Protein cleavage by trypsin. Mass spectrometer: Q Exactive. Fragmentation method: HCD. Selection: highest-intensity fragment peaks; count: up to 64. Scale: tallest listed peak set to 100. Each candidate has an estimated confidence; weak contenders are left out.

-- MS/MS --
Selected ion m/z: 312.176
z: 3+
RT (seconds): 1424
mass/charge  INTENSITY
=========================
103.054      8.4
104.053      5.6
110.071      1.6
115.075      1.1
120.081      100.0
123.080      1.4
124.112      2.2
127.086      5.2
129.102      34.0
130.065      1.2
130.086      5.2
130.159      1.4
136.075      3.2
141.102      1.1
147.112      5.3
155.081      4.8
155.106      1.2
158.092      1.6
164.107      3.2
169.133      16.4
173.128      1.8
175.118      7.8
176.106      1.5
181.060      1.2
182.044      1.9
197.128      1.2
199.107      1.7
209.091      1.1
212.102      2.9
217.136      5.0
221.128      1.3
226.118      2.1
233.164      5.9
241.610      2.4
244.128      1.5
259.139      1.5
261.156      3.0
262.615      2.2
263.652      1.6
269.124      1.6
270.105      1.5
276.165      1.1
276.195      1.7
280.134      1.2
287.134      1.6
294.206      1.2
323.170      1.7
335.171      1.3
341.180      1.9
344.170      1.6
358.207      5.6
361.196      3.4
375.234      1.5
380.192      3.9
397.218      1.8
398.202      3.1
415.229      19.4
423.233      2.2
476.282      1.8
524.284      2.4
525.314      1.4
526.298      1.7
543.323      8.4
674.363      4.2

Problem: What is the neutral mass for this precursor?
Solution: 933.506 Da; that is (m/z − 1.00728) times 3.

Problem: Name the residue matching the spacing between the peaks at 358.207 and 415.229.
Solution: The gap comes to 57.022. The residue that fits is glycine (G), residue mass 57.021.

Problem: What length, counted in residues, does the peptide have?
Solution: It has 8 residues.

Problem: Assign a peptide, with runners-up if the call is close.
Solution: FLMKGPNK
Confidence: almost certain, 99%

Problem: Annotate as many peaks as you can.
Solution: 104.053 is imm(M), 120.081 is imm(F), 127.086 is internal GP-28, 129.102 is y1-18, 130.086 is y1-17, 147.112 is y1, 155.081 is internal GP, 212.102 is internal PN, 233.164 is a2, 244.128 is y2-17, 261.156 is b2, 263.652 is y5-17^2+, 269.124 is internal GPN, 341.180 is y3-17, 358.207 is y3, 397.218 is y4-18, 398.202 is y4-17, 415.229 is y4, 526.298 is y5-17, 543.323 is y5, 674.363 is b6

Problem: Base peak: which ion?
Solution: m/z 120.081 is due to imm(F), that is, the immonium ion of phenylalanine.